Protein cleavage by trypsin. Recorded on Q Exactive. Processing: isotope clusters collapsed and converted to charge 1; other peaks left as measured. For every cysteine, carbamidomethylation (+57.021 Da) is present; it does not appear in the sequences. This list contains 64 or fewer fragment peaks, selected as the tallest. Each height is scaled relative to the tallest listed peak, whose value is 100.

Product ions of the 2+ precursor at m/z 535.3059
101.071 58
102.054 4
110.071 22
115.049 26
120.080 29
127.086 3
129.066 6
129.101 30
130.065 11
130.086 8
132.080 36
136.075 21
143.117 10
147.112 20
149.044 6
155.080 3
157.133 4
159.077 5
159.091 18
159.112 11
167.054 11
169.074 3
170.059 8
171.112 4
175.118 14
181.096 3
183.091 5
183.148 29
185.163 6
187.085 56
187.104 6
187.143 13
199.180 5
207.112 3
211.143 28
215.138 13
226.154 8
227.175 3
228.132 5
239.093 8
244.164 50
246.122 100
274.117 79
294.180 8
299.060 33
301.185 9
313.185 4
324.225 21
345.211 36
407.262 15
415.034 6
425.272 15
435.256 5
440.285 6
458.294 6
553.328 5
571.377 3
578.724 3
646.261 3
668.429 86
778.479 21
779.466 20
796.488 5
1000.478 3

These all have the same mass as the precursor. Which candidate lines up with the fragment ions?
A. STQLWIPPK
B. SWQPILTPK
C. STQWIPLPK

SWQPILTPK, choice B.

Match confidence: 99%
Peak identities:
| m/z | ion |
|---|---|
| 101.07 | immonium Q |
| 129.10 | y1-H2O |
| 130.09 | y1-NH3 |
| 147.11 | y1 |
| 159.09 | immonium W |
| 183.15 | int. PI-CO |
| 187.14 | int. LT-CO |
| 199.18 | int. IL-CO |
| 211.14 | int. PI |
| 215.14 | int. LT |
| 226.15 | y2-H2O |
| 227.18 | int. IL |
| 244.16 | y2 |
| 246.12 | a2 |
| 274.12 | b2 |
| 324.23 | int. PIL |
| 345.21 | y3 |
| 425.27 | int. PILT |
| 440.29 | y4-H2O |
| 458.29 | y4 |
| 571.38 | y5 |
| 668.43 | y6 |
| 778.48 | y7-H2O |
| 779.47 | y7-NH3 |
| 796.49 | y7 |